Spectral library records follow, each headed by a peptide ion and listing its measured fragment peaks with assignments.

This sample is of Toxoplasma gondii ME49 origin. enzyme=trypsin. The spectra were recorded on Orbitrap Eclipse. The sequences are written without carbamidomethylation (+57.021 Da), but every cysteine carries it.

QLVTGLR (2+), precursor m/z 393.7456
72.0805 [75][imm V] 74.2947 [3] 83.0599 [5]
84.0440 [12][imm Q-NH3] 84.0805 [14] 86.0961 [100][imm L/I]
91.0539 [3] 101.0707 [4][a(1)+] 102.0547 [4]
110.0710 [13] 112.0864 [4][imm R-NH3] 116.0707 [5]
119.0492 [3] 120.0808 [9] 129.0658 [5]
129.1019 [44] 130.0858 [6] 136.0754 [44]
141.0659 [3] 143.1174 [4] 147.1126 [13]
157.0968 [30] 158.0925 [9][y(1)-NH3+] 159.1127 [12]
167.0815 [8] 169.1336 [6] 171.1127 [5]
173.1287 [6] 175.1189 [40][y(1)+] 183.1118 [3]
185.0918 [11] 185.1660 [4] 186.1234 [6]
187.1073 [5] 196.1443 [30] 197.1282 [39]
200.1391 [3] 201.1228 [6] 207.1128 [12]
209.1037 [5] 214.1178 [6] 214.1548 [13][a(2)+]
215.1391 [14] 218.1499 [20] 224.1393 [11][b(2)-H2O+]
225.1234 [4][b(2)-NH3+] 228.1345 [14] 229.1034 [2]
235.1114 [3] 237.1242 [3] 240.1349 [2]
241.6466 [3] 253.0922 [3] 260.1434 [4]
271.1755 [4][y(2)-NH3+] 274.1880 [3] 285.1567 [5]
288.2060 [3][y(2)+] 293.6579 [4] 317.2172 [6]
320.6800 [5] 327.2022 [5] 328.1978 [6][y(3)-NH3+]
345.2246 [28][y(3)+] 367.1753 [4] 384.7409 [13][p-H2O++]
396.2191 [3] 402.2466 [3] 407.2302 [3]
413.7313 [2] 414.2359 [8] 414.7644 [2]
428.2620 [3][y(4)-H2O+] 429.2446 [3][y(4)-NH3+] 430.2274 [4]
431.2614 [18] 439.2318 [5] 446.2727 [50][y(4)+]
462.2594 [4] 466.2368 [3] 482.2834 [8]
489.2579 [10] 527.3347 [4][y(5)-H2O+] 528.3130 [3][y(5)-NH3+]
544.3458 [11] 545.2498 [3] 545.3413 [47][y(5)+]
552.3155 [14] 574.3375 [3] 586.3132 [5]
602.3332 [3] 605.3491 [3] 623.3480 [16]
640.3535 [30] 658.4247 [6][y(6)+] 739.4213 [14]
773.8176 [3]
Conf.: firm

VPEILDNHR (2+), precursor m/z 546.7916
84.0441 [24][imm E-H2O] 84.0807 [17] 86.0960 [41][imm L/I]
110.0707 [82][imm H] 129.1022 [34] 169.1326 [12][a(2)+]
173.1286 [33] 175.1190 [31][y(1)+] 178.1326 [14]
199.1079 [16][internal-PE-CO] 223.1551 [41] 227.1024 [48][internal-PE]
229.3644 [13] 251.1502 [62] 326.1723 [13][b(3)+]
346.2250 [45] 426.2219 [21][y(3)+] 497.2598 [94][y(8)++]
541.2513 [27][y(4)+] 555.2635 [14] 654.3337 [60][y(5)+]
658.3525 [16] 729.3868 [100] 767.4158 [61][y(6)+]
842.4745 [96] 878.4550 [23][y(7)-H2O+] 896.4624 [41][y(7)+]
955.5619 [33] 993.5076 [27][y(8)+] 1037.5094 [18]
1095.4188 [15]
Conf.: firm

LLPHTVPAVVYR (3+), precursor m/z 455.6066
101.0708 [6] 120.0808 [1] 136.0756 [55][imm Y]
158.0920 [2][y(1)-NH3+] 175.1190 [14][y(1)+] 181.0972 [3]
199.1806 [4][a(2)+] 229.1299 [4] 230.1298 [1]
231.1128 [2] 233.1644 [1] 235.1190 [5]
246.1563 [10] 248.1394 [3] 249.1600 [51]
258.1236 [2] 261.1596 [2] 275.1024 [2]
276.1347 [3] 277.1549 [7] 292.1295 [7]
308.6823 [13] 318.1560 [1] 338.1827 [2][y(2)+]
342.2135 [3] 359.2406 [11] 371.2083 [2]
372.1924 [2] 389.2201 [3] 390.7065 [1]
405.2139 [2] 437.2502 [4][y(3)+] 439.1989 [1]
489.2835 [2] 506.3091 [47] 536.3205 [3][y(4)+]
599.3329 [1] 607.3546 [2][y(5)+] 616.3572 [10]
617.3419 [21] 634.3674 [100] 643.3994 [1][b(6)-H2O+]
704.4095 [5][y(6)+] 762.3921 [2] 780.4018 [3]
797.4297 [40] 803.4758 [1][y(7)+] 904.5217 [2][y(8)+]
Conf.: firm

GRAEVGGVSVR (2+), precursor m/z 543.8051
84.0803 [12] 86.0961 [18] 110.0706 [11]
129.1020 [23] 155.0811 [12] 158.0925 [19][y(1)-NH3+]
159.1120 [13] 175.1185 [86][y(1)+] 197.1025 [38][b(2)-NH3+]
201.0857 [11][internal-AE] 214.1291 [24][b(2)+] 226.1187 [9]
268.1395 [15][b(3)-NH3+] 344.1918 [11][y(3)-NH3+] 397.1852 [15][b(4)-NH3+]
398.2118 [12][b(9)-H2O++] 410.4207 [9] 414.2101 [17][b(4)+]
506.7779 [13][y(10)-NH3++] 522.7955 [11] 526.2855 [34]
528.7991 [18] 534.7919 [23] 574.3303 [73][y(6)+]
627.3226 [23][b(7)+] 673.4006 [65][y(7)+] 698.3937 [23][a(8)+]
726.3851 [23][b(8)+] 795.4089 [16][b(9)-H2O+] 802.4411 [37][y(8)+]
813.4212 [42][b(9)+] 873.4788 [100][y(9)+] 884.4933 [60][a(10)+]
912.4897 [44][b(10)+] 930.5048 [17]
Conf.: firm

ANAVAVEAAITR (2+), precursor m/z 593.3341
86.0963 [2][imm L/I] 110.0709 [2] 120.0807 [2]
129.1020 [6] 136.0756 [1] 141.0657 [2]
143.1178 [4][internal-AV-CO] 147.1130 [1] 158.0924 [2][a(2)+]
169.0609 [3][b(2)-NH3+] 171.1130 [4][internal-AV] 175.1190 [4][y(1)+]
181.5211 [3] 186.0874 [27][b(2)+] 187.1073 [1]
199.1078 [1] 212.1026 [3] 215.1033 [2]
239.1143 [2][b(3)-H2O+] 240.0985 [2][b(3)-NH3+] 240.1341 [2]
242.1501 [2][internal-AVA] 246.1558 [1] 257.1248 [41][b(3)+]
276.1682 [3][y(2)+] 285.1565 [2][internal-NAV] 310.1866 [1]
311.1722 [11] 313.1516 [1] 328.1611 [4]
328.1996 [5][a(4)+] 339.1668 [3][b(4)-NH3+] 356.1938 [7][b(4)+]
371.1891 [1] 382.2091 [4] 389.2523 [3][y(3)+]
394.2031 [3] 399.2350 [2][a(5)+] 410.2056 [3][b(5)-NH3+]
416.2642 [1] 427.2326 [3][b(5)+] 442.2301 [2]
460.2885 [4][y(4)+] 481.2774 [1] 509.2701 [1][b(6)-NH3+]
519.8095 [1] 526.2953 [1][b(6)+] 531.3267 [14][y(5)+]
539.2517 [1] 545.3079 [3] 555.3186 [1]
584.3076 [1] 642.3619 [1][y(6)-H2O+] 659.3096 [2]
660.3684 [27][y(6)+] 674.3539 [2] 759.4373 [38][y(7)+]
787.3968 [7] 792.3884 [1] 830.4742 [100][y(8)+]
874.4396 [2] 909.5114 [2] 910.5156 [4]
929.5422 [26][y(9)+] 945.4610 [1] 1000.5791 [15][y(10)+]
1060.4952 [2] 1125.5751 [1]
Conf.: firm